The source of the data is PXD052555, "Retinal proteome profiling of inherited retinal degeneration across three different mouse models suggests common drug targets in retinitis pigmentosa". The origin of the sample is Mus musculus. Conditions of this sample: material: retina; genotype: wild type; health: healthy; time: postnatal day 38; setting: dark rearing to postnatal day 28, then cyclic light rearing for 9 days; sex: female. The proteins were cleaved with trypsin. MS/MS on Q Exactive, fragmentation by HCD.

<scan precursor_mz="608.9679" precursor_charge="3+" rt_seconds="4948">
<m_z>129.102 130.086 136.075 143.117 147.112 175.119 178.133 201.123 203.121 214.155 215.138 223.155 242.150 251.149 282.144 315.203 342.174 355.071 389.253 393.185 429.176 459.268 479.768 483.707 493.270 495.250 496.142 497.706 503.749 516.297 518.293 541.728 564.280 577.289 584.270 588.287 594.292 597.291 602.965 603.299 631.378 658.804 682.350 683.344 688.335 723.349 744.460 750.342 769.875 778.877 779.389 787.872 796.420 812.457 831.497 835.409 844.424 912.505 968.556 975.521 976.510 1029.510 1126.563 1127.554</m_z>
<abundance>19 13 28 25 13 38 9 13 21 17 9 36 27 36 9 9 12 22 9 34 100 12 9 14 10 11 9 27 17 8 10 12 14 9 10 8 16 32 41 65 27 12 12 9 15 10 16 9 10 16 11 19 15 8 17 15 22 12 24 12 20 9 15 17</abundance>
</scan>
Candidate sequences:
- HLEINPDHSIIETLR and a calcium ion in place of two protons (+37.947 Da), position not fixed by the fragments	0.90
Source protein: Heat shock protein HSP 90-alpha (Hsp90aa1, P07901)
Position in protein: 634-648
Organism: Mus musculus
Precursor neutral mass: 1823.882 Da
Fragment matches:
429.176,b7^2
603.299,prec-NH3^3
602.965,prec-H2O^3
175.119,y1
223.155,a2
251.149,b2
631.378,y5
497.706,b8^2
968.556,y8
844.424,y14^2
787.872,y13^2
831.497,y7
778.877,y13-H2O^2
744.460,y6
835.409,y14-H2O^2
201.123,internal SI
518.293,y4
723.349,y12^2
493.270,b4
389.253,y3
215.138,internal TL